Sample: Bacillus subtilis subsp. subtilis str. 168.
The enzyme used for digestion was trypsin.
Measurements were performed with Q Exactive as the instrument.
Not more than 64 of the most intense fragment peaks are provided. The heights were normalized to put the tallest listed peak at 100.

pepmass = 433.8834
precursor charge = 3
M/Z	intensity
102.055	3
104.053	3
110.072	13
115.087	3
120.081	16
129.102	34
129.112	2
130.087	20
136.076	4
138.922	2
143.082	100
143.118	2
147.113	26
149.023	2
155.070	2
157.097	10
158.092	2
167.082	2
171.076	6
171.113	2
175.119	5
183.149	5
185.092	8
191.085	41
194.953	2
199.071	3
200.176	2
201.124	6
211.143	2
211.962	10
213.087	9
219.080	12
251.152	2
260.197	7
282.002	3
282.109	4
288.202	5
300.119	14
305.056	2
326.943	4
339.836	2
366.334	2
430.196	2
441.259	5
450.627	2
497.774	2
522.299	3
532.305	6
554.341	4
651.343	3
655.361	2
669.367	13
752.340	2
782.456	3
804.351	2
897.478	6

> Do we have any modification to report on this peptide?
The answer is no.

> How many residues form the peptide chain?
It has 12 residues.

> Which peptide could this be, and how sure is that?
SMSPDIHNASLK
Match confidence: firm, 99%

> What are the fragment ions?
  104.053 Imm-M
  110.072 Imm-H
  129.102 y1-H2O
  130.087 y1-NH3
  147.113 y1
  191.085 a2
  201.124 y4-NH3^2
  219.080 b2
  260.197 y2
  282.109 internal SPD-H2O
  300.119 internal SPD
  497.774 y9^2
  532.305 y5
  669.367 y6
  782.456 y7
  897.478 y8

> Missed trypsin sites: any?
None.